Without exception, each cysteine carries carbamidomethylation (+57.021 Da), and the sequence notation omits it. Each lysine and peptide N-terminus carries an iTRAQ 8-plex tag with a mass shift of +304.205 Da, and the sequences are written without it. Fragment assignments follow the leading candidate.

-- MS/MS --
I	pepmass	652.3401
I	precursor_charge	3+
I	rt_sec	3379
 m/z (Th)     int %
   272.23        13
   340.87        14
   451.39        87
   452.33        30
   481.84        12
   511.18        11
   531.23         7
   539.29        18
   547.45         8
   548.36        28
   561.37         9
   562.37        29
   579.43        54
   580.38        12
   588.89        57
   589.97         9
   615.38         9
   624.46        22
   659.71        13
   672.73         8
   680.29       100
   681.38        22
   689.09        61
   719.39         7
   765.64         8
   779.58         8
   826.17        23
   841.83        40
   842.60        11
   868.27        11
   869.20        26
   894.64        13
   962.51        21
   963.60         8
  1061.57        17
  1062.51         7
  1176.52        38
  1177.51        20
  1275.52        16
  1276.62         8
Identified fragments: 451.39 -> y1 +K; 579.43 -> y2 +Q; 340.87 -> y3(2+) +T; 779.58 -> y4 +V; 894.64 -> y5 +D; 615.38 -> b2 +M(ox)Y; 962.51 -> b4 +W(diox)E; 481.84 -> b4(2+); 1061.57 -> b5 +V; 531.23 -> b5(2+); 1176.52 -> b6 +D; 588.89 -> b6(2+); 1275.52 -> b7 +V; 689.09 -> b8(2+) +T; 561.37 -> y2-H2O or y7(2+); 580.38 -> y2 isotope; 963.60 -> b4 isotope; 1062.51 -> b5 isotope; 1177.51 -> b6 isotope; 1276.62 -> b7 isotope
ID: M(ox)YW(diox)EVDVTQK [fair]

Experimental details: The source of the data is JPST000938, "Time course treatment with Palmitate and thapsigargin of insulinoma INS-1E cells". Material from Rattus rattus was analysed. Peptides were produced with trypsin as the protease. The instrument was LTQ Orbitrap Velos, and the fragmentation method was CID. Fragment m/z values are accurate only to about 0.5.